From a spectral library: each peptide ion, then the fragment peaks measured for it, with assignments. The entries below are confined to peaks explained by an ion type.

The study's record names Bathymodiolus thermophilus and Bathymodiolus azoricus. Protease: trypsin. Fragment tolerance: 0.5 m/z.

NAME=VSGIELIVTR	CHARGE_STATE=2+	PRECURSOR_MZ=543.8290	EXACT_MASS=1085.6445
175.11 = 4 <y1>
187.15 = 5 <b2>
226.17 = 5 <b3-H2O>
244.18 = 6 <b3>
276.27 = 18 <y2>
329.34 = 39 <a4>
375.34 = 50 <y3>
376.38 = 7 <y3 M+1>
468.35 = 4 <b5-H2O>
486.31 = 17 <b5>
487.30 = 6 <b5 M+1>
488.38 = 37 <y4>
489.33 = 10 <y4 M+1>
494.55 = 12 <y9++>
534.98 = 77 <precursor-H2O++>
581.40 = 6 <b6-H2O>
599.32 = 25 <b6>
600.43 = 7 <b6 M+1>
601.47 = 43 <y5>
602.54 = 8 <y5 M+1>
694.53 = 7 <b7-H2O>
712.49 = 30 <b7>
713.56 = 9 <b7 M+1>
730.52 = 100 <y6>
731.53 = 28 <y6 M+1>
811.53 = 16 <b8>
812.64 = 7 <b8 M+1>
843.64 = 6 <y7>
894.64 = 3 <b9-H2O>
900.54 = 51 <y8>
901.70 = 16 <y8 M+1>
987.66 = 16 <y9>
988.79 = 8 <y9 M+1>
ID confidence: 0.99